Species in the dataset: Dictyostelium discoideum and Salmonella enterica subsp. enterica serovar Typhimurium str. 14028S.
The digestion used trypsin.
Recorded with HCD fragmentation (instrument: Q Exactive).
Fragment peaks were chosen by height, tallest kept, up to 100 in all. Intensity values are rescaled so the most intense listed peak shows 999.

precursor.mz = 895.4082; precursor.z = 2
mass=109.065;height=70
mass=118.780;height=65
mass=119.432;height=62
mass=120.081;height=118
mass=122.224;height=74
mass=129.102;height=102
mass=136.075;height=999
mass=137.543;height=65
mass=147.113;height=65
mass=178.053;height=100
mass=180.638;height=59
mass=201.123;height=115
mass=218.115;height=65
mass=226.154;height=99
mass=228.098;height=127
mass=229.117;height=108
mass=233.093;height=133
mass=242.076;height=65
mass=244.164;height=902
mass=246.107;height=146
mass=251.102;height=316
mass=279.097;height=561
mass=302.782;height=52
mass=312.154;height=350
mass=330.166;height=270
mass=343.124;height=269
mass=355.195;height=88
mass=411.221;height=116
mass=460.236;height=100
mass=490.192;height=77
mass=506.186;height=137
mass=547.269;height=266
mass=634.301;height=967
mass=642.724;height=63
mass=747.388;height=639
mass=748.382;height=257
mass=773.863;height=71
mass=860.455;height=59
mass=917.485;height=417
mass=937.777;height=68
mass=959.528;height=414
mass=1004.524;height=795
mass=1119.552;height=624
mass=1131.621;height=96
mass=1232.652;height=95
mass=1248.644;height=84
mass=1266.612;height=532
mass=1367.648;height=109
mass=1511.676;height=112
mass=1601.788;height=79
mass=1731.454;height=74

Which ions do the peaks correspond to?
147.11: y1 | 244.16: y2 | 460.24: y4 | 547.27: y5 | 634.30: y6 | 747.39: y7 | 860.46: y8 | 917.49: y9 | 1004.52: y10 | 1119.55: y11 | 1266.61: y12 | 1367.65: y13 | 279.10: b2 | 129.10: y1-H2O | 226.15: y2-H2O | 355.20: y3-H2O | 506.19: b5-H2O | 251.10: a2 | 201.12: internal IS | 228.10: internal SGT-H2O | 246.11: internal SGT | 120.08: immonium F | 136.08: immonium Y

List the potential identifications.
* YDSGTFDSGIISSSEPK - 99%

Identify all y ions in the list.
y1, y2, y4, y5, y6, y7, y8, y9, y10, y11, y12 and y13.

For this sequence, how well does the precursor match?
A theoretical m/z of 895.4100 puts the error at -2.0 ppm.

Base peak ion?
m/z 136.075 is immonium Y: the immonium ion of tyrosine.

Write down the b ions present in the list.
b2.